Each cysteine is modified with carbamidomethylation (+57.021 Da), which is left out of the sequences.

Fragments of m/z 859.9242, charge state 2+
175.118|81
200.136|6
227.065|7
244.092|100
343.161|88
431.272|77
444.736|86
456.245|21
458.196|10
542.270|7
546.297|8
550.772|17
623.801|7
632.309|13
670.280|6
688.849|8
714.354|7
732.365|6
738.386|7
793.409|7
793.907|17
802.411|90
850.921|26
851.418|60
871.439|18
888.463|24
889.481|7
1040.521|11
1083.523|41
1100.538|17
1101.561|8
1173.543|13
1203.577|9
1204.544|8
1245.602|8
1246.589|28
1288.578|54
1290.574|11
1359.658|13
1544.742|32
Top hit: DQVIYPDGREDQKR [98%]
Mods: none | Formula: C72H115N23O26 | Theoretical neutral mass: 1717.8384 Da | Precursor error: -2.6 ppm | Intensity explained: 93% | Bonds covered: 9 of 13 | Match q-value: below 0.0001 | Source protein: ATP-binding cassette sub-family D member 3 (ABCD3, P28288) | Taxon: Homo sapiens | Precursor neutral mass: 1717.834 Da | Residues the ladder does not order: P6-D7, G8-E10, Q12-K13
Peak identities: 175.118 [y1], 227.065 [b2-NH3], 244.092 [b2], 343.161 [b3], 431.272 [y3], 444.736 [y7²⁺], 456.245 [b4], 458.196 [int(DGRE)], 542.270 [y9-NH3²⁺], 546.297 [y4], 550.772 [y9²⁺], 623.801 [y10-NH3²⁺], 632.309 [y10²⁺], 670.280 [int(PDGRED)], 688.849 [y11²⁺], 738.386 [y12²⁺], 793.409 [y13-H2O²⁺], 793.907 [y13-NH3²⁺], 802.411 [y13²⁺], 850.921 [prec-H2O²⁺], 851.418 [prec-NH3²⁺], 871.439 [y7-NH3], 888.463 [y7], 1083.523 [y9-NH3], 1100.538 [y9], 1173.543 [b10], 1245.602 [y10-H2O], 1246.589 [y10-NH3], 1288.578 [b11], 1359.658 [y11-NH3], 1544.742 [b13]

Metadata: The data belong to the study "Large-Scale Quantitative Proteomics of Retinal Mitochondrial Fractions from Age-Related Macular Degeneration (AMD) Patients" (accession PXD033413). Sample: Homo sapiens. Conditions of this sample: material: retinal pigment epithelium, organelle-enriched fraction; clinical group: early AMD (Minnesota Grading System stage 2). Digestion: trypsin. These spectra were measured on Orbitrap Fusion Lumos.